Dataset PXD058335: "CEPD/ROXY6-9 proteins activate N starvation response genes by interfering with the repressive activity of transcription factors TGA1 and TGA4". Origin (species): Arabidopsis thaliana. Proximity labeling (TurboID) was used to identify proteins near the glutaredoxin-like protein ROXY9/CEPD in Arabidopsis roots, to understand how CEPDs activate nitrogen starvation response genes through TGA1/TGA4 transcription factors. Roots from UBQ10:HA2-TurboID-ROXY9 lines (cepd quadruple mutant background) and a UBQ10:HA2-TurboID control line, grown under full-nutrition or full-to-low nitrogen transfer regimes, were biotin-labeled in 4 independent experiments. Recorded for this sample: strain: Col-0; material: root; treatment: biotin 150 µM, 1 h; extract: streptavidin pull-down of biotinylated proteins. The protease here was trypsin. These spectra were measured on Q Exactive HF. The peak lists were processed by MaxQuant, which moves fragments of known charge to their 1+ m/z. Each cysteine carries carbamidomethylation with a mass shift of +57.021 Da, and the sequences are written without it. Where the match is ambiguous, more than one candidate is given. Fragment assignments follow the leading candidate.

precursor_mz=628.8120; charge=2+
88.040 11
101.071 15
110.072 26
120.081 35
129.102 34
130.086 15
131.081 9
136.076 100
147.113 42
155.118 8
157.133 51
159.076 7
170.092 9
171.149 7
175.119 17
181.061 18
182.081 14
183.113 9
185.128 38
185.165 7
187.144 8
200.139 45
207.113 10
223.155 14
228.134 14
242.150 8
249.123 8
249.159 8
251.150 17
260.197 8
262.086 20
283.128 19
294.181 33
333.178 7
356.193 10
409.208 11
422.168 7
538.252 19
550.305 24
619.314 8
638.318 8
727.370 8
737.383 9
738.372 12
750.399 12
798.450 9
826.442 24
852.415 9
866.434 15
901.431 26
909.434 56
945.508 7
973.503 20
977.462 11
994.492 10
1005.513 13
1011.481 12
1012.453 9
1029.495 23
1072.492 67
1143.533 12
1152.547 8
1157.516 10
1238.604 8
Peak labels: 136.076: imm. Y, 1072.492: y9, 909.434: y8, 157.133: a2, 147.113: y1, 185.128: b2, 120.081: imm. F, 129.102: y1-18, 130.086: y1-17, 1143.533: y10, 88.040: imm. D, 852.415: y7, 737.383: y6, 260.197: y2
Top hit: LAYGDNSEFIK (confidence 0.99)
Mods: none; Elemental formula: C57H85N13O19; Monoisotopic mass: 1255.6085 Da; Precursor error: +0.8 ppm; Share of listed intensity explained: 42%; Backbone bonds with an ion: 7 of 10; Precursor neutral mass: 1255.609 Da; Stretches of unproven order: N6-F9